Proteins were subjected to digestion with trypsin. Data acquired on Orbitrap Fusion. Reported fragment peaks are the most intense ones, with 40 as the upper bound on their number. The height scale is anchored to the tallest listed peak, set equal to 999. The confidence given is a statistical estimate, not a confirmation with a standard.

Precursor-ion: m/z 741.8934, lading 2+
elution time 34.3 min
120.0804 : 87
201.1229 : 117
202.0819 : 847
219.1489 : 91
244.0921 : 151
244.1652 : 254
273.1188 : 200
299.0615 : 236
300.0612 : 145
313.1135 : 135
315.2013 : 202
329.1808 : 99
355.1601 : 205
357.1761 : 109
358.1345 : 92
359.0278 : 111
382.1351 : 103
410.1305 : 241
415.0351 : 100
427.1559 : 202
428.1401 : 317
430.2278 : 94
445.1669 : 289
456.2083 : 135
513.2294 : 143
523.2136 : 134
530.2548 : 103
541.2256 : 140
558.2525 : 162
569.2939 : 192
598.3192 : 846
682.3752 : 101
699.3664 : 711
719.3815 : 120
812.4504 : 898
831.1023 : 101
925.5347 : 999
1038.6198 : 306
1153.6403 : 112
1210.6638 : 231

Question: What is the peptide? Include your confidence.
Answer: SNAGDIIITPADAPK
Confidence: 99%

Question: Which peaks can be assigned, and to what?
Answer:
244.1652	y2 +PK
315.2013	y3 +A
430.2278	y4 +D
598.3192	y6 +PA
699.3664	y7 +T
812.4504	y8 +I
925.5347	y9 +I
1038.6198	y10 +I
1153.6403	y11 +D
1210.6638	y12 +G
202.0819	b2 +SN
273.1188	b3 +A
445.1669	b5 +GD
558.2525	b6 +I
313.1135	b4-17
427.1559	b5-18
428.1401	b5-17
541.2256	b6-17
530.2548	a6
244.0921	internal AGD
355.1601	internal PADA
357.1761	internal AGDI
358.1345	internal NAGD

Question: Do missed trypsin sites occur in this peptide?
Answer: No, none.

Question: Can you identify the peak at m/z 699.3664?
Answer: At m/z 699.3664 the ion is y7, which denotes the last 7 residues (TPADAPK), charge 1+.

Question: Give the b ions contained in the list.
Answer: b2, b3, b5 and b6.

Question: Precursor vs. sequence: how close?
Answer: The calculated m/z equals 741.8936; accordingly, the error equals -0.2 ppm.